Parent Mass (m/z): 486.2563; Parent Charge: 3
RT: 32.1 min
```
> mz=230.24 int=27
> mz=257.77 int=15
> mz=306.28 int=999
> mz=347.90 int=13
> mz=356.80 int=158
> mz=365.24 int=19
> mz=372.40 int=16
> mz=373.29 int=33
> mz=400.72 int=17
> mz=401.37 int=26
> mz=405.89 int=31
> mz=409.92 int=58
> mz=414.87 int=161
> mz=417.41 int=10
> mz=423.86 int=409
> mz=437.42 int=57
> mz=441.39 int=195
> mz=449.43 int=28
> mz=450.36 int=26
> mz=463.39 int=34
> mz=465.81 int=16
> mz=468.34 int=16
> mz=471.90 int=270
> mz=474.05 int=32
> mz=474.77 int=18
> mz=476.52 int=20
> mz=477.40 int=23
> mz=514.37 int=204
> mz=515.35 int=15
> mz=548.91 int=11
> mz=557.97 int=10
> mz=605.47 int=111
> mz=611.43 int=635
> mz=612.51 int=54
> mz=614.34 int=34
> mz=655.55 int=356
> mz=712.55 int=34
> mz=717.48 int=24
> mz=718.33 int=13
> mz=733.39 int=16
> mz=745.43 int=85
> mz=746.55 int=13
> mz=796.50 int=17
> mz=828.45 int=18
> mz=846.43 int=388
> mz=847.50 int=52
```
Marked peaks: 514.37 -> y4, 611.43 -> y5 +P, 306.28 -> y5^2, 712.55 -> y6 +T, 356.80 -> y6^2, 614.34 -> y10^2, 230.24 -> b2 +TK, 745.43 -> b6, 373.29 -> b6^2, 846.43 -> b7 +T, 423.86 -> b7^2, 605.47 -> y10-H2O^2, 414.87 -> b7-H2O^2, 463.39 -> b8-H2O^2, 515.35 -> y4 isotope, 612.51 -> y5 isotope, 746.55 -> b6 isotope, 847.50 -> b7 isotope
Likeliest peptide: TKIESWTPPQNR [0.99]
PTMs: none | Theoretical neutral mass: 1455.7470 Da | Mass error: +0.0 ppm | Share of listed intensity explained: 72% | Bonds covered: 4 of 11 | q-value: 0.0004

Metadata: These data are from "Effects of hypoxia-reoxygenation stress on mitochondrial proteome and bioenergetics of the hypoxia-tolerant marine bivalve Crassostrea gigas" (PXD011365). organism=Magallana gigas. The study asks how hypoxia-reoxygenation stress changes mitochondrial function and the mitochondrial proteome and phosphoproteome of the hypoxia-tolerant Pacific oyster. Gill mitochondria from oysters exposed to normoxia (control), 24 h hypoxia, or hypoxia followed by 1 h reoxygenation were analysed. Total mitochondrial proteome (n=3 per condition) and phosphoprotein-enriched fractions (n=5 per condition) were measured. Digestion enzyme: trypsin. Fragmentation by CID. Fragment tolerance: 0.5 m/z.